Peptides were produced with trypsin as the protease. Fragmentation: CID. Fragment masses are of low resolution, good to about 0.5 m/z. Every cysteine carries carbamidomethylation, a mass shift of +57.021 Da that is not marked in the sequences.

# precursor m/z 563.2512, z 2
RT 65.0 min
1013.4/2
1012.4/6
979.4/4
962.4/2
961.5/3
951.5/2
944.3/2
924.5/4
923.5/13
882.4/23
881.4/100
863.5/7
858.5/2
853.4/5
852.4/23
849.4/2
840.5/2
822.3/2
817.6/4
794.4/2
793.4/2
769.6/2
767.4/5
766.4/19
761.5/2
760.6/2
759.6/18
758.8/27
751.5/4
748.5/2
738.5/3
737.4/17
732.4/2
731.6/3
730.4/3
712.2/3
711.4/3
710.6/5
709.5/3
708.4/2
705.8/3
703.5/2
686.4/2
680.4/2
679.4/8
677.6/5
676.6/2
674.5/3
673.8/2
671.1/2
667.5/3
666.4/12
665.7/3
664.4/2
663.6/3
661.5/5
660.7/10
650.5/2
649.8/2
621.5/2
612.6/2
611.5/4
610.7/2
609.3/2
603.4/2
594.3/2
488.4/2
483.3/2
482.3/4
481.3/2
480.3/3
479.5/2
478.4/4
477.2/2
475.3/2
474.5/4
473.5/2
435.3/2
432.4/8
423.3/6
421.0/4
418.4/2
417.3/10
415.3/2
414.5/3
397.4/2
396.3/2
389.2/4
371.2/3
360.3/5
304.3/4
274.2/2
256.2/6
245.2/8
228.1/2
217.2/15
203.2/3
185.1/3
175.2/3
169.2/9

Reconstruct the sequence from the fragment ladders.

Precursor m/z 563.2512 at 2+ works out to 1124.488 Da neutral mass.

In the y series, reading runs from the C-terminus and begins at water plus a proton (19.018):
y1 175.2: +156.2 = R
y2 304.3: +129.1 = E
y3 417.3: +113.0 = L/I
y5 679.4: +262.1 = a gap that could be D + F, or D + M(+15.99), or M + M, or V + Y
y6 766.4: +87.0 = S
y7 881.4: +115.0 = D
y8 1012.4: +131.0 = M
From the final y ion to the full peptide (MH+): 113.1 = L/I

b-ion series, N-terminus onward, starting at 1.007 (a proton):
b2 245.2: +244.2 = a gap that could be D + E, or F + P, or L/I + M, or M(+15.99) + P
b3 360.3: +115.1 = D
b5 594.3: +234.0 = a gap that could be A + Y, or F + S, or H + P, or M(+15.99) + S
b7 822.3: +228.0 = a gap that could be D + L/I, or E + V, or M + P, or N + N
b8 951.5: +129.2 = E
Gap between the last b ion and the whole peptide (MH+, less water): 156.0 = R

Across the two ladders, b 594.3 to the complement of y 679.4: 147.2 = maybe F, or M(+15.99)
Across the two ladders, b 594.3 to the complement of y 417.3: 114.9 = D

Combined: LMDS<gap 147.2>DLER. These steps give only the mass of each gap. Any L could be I.

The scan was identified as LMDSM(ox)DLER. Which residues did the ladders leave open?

147.2: M(ox), 147.035 by calculation
Its calculated mass is 1124.484 Da, and the precursor gives 1124.488.

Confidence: 0.99
Explained peaks: {"881.4": "y7", "882.4": "y7 isotope", "766.4": "y6", "217.2": "a2", "923.5": "a8", "417.3": "y3", "432.4": "y7-H2O 2+", "245.2": "b2", "679.4": "y5", "863.5": "y7-H2O", "1012.4": "y8", "767.4": "y6 isotope", "360.3": "b3", "304.3": "y2", "175.2": "y1", "822.3": "b7", "418.4": "y3 isotope", "1013.4": "y8 isotope", "680.4": "y5 isotope", "594.3": "b5", "951.5": "b8"}